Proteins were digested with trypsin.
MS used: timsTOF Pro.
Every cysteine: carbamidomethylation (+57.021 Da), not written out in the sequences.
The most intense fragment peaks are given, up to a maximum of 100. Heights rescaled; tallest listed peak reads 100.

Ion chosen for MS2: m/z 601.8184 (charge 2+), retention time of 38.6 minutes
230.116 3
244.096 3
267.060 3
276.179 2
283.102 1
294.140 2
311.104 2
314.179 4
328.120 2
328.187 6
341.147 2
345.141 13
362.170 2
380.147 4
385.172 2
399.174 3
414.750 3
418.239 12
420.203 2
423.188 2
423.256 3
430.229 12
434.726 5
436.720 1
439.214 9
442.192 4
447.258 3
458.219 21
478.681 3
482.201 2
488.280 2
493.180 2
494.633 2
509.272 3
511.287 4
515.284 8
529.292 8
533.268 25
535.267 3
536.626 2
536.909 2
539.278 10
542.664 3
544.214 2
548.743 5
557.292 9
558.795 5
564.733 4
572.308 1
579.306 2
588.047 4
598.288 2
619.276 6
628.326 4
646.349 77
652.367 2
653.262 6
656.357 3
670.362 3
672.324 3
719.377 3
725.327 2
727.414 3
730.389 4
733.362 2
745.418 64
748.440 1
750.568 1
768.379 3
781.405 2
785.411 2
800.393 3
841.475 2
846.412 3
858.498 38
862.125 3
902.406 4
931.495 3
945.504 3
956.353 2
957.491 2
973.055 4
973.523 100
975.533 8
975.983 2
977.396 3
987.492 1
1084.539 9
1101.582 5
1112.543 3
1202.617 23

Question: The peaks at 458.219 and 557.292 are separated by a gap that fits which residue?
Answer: The two peaks differ by 99.073; this matches valine (V), residue mass 99.068.

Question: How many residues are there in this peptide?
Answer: 11 amino acid residues.

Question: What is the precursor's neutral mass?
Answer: Using (m/z − 1.00728) × 2, the mass is 1201.622 Da.

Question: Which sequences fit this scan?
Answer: TQDLVIDGSVR
Confidence in the match: 99%

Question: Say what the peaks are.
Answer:
ion	m/z
y9+	973.523
y6+	646.349
y7+	745.418
y8+	858.498
y5+	533.268
b4+	458.219
b3+	345.141
a4+	430.229
y4+	418.239
b5-H2O+	539.278
b5+	557.292
a5+	529.292
internal-DLV	328.187
y10+	1101.582
y7-H2O+	727.414
b2+	230.116
b7-NH3+	768.379
b6-H2O+	652.367
y8-NH3+	841.475
b3-NH3+	328.120
b7+	785.411

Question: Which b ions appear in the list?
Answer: b2, b3, b4, b5 and b7.

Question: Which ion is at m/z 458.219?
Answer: The signal at m/z 458.219 is annotated b4+: the first 4 residues (TQDL), charge 1+.

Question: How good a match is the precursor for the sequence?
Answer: Referenced to the computed m/z of 601.8224, the error is -6.7 ppm.